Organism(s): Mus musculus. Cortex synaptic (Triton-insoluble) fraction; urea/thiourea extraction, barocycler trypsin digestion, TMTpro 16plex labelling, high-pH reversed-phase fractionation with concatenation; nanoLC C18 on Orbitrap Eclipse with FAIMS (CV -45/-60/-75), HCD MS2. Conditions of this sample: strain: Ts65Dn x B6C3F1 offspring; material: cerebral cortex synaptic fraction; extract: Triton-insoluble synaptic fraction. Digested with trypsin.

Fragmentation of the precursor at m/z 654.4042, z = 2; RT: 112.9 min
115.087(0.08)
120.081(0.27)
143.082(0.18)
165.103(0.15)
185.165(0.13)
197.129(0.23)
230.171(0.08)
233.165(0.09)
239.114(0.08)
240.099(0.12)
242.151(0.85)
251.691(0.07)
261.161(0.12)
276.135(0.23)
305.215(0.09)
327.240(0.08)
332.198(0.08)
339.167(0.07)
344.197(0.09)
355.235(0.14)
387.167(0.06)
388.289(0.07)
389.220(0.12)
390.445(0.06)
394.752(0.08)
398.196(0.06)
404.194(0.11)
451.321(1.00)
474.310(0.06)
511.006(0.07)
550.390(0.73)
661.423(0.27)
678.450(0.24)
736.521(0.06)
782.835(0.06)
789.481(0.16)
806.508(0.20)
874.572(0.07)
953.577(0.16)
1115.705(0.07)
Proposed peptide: AAVLFQQVK(+304.21)
Conf.: secure, 99%
Modified residues: a TMTpro tag on K9
Monoisotopic mass: 1306.7934 Da
Precursor mass error: +0.4 ppm
Bond coverage: 7 of 8
From protein: WD repeat-containing protein 7 (Wdr7, Q920I9)
Measured neutral mass: 1306.794 Da
Residues whose order the peaks leave open: none
Ion assignments: 115.087 (a2), 120.081 (imm. F), 143.082 (b2), 233.165 (int(LF-CO)), 242.151 (b3), 261.161 (int(LF)), 276.135 (int(FQ)), 305.215 (cleaved tag), 327.240 (a4), 355.235 (b4), 389.220 (int(LFQ)), 404.194 (int(FQQ)), 451.321 (y1), 550.390 (y2), 661.423 (y3-NH3), 678.450 (y3), 789.481 (y4-NH3), 806.508 (y4), 953.577 (y5)